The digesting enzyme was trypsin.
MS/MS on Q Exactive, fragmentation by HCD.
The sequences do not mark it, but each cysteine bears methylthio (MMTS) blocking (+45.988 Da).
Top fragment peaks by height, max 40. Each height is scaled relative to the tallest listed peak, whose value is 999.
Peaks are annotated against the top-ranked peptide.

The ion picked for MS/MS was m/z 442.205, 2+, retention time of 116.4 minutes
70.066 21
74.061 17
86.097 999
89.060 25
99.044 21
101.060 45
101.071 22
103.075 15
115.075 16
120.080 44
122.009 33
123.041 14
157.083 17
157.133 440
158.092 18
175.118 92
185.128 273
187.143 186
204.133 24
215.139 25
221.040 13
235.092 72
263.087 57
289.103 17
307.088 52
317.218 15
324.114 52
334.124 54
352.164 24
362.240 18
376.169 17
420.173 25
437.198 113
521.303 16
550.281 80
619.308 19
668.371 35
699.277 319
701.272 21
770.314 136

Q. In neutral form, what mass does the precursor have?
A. A neutral mass of 882.395 Da follows from (m/z − 1.00728) × 2.

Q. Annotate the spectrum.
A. 175.12 y1+ +R, 324.11 y2+ +C, 437.20 y3+ +L, 550.28 y4+ +L, 699.28 y5+ +C, 770.31 y6+ +A, 185.13 b2+ +LA, 334.12 b3+ +C, 158.09 y1-NH3+, 307.09 y2-NH3+, 420.17 y3-NH3+, 157.13 a2+, 221.04 int. AC, 235.09 int. CL-CO, 263.09 int. CL, 376.17 int. CLL, 86.10 immonium L/I

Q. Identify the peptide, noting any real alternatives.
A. LACLLCR (99%)

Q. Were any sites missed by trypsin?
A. None were missed.

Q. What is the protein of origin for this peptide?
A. RNA-binding protein 6 (RBM6, P78332), residues 955 to 961 (not unique: other genes encoding it, 1).

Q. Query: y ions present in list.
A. y1, y2, y3, y4, y5 and y6.